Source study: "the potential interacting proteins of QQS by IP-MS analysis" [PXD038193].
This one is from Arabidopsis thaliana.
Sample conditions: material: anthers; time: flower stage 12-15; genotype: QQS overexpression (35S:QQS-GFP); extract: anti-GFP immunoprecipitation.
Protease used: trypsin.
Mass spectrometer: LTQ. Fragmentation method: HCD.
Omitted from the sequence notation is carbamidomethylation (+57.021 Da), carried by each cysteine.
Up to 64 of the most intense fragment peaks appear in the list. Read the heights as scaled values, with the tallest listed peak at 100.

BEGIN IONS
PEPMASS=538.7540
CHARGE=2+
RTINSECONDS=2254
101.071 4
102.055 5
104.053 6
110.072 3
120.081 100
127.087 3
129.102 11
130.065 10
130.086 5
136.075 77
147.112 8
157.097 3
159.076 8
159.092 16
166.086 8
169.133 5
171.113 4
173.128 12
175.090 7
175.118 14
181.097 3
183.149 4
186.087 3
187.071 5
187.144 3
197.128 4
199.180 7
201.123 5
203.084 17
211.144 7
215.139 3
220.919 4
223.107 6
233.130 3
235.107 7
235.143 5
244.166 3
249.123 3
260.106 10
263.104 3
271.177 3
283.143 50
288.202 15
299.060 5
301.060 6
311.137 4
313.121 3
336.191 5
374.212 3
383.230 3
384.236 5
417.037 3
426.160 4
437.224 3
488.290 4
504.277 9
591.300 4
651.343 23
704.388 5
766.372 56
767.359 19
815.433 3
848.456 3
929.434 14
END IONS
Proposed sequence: FYDFSEIR, 99%
Elemental formula: C51H69N11O15 | Monoisotopic mass: 1075.4975 Da | Bond coverage: 6 of 7 | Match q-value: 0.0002 | Measured neutral mass: 1075.493 Da | Residues the ladder does not order: S5-E6
Explained peaks: 120.081 is Imm-F, 136.075 is Imm-Y, 766.372 is y6, 283.143 is a2, 651.343 is y5, 288.202 is y2, 929.434 is y7, 175.118 is y1, 504.277 is y4, 235.107 is internal FS, 102.055 is Imm-E, 311.137 is b2, 426.160 is b3, 263.104 is internal DF, 271.177 is y2-NH3